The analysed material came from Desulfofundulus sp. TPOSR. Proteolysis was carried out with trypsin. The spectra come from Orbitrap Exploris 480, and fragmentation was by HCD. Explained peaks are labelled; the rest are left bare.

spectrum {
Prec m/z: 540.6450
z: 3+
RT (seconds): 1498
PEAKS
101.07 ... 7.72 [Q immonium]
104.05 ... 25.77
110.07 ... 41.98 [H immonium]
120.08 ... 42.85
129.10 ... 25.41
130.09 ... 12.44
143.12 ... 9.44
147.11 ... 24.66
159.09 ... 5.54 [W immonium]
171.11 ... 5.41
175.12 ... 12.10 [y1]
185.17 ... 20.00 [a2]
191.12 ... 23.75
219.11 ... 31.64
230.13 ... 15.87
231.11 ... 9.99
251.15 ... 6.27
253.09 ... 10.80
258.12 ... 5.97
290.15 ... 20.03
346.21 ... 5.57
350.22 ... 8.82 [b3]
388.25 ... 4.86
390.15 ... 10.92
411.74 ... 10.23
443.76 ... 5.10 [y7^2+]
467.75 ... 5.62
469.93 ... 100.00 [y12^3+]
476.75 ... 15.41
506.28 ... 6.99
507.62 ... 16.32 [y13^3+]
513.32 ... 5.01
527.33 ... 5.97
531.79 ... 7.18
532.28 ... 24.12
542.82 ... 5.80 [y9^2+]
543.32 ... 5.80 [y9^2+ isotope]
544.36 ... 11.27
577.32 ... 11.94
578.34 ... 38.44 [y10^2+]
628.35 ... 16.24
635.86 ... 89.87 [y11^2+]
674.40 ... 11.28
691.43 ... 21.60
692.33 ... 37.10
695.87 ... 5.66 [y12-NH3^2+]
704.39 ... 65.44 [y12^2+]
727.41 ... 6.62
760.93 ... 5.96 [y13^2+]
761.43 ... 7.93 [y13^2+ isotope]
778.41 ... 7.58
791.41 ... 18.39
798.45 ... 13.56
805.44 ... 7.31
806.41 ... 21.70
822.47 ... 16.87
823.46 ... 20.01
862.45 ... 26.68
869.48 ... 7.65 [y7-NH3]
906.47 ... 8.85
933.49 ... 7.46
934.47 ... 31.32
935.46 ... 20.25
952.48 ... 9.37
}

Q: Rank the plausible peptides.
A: VLHDAVVWQLAGRR, 99%